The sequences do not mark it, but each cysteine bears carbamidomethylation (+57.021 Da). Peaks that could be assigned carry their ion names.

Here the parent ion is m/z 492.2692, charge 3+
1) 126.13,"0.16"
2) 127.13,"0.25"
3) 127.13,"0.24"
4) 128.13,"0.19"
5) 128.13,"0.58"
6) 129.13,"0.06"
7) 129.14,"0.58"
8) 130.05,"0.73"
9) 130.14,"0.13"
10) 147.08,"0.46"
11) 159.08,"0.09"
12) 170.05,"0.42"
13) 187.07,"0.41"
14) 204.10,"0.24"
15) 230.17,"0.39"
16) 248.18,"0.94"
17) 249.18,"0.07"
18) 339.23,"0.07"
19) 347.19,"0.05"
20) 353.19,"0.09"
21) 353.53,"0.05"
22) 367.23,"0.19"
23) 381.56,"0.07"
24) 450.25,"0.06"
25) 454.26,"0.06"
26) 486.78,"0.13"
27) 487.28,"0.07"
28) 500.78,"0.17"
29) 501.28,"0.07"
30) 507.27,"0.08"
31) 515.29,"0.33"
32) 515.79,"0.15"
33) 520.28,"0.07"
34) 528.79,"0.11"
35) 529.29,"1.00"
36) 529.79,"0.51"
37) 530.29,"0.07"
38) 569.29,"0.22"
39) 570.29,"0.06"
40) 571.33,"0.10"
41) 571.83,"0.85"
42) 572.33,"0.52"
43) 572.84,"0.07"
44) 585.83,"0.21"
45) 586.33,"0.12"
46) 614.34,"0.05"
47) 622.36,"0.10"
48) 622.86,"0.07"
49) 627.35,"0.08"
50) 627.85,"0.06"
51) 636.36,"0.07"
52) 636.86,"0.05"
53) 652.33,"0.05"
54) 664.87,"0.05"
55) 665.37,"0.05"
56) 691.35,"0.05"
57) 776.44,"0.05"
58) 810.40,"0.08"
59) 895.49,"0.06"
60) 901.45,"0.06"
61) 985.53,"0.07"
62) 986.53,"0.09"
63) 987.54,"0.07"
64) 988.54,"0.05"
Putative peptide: no reliable match

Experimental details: The material is from Mus musculus. Sample conditions: strain: C57BL/6J; material: pancreatic islets. Fragment m/z values are accurate only to about 0.5.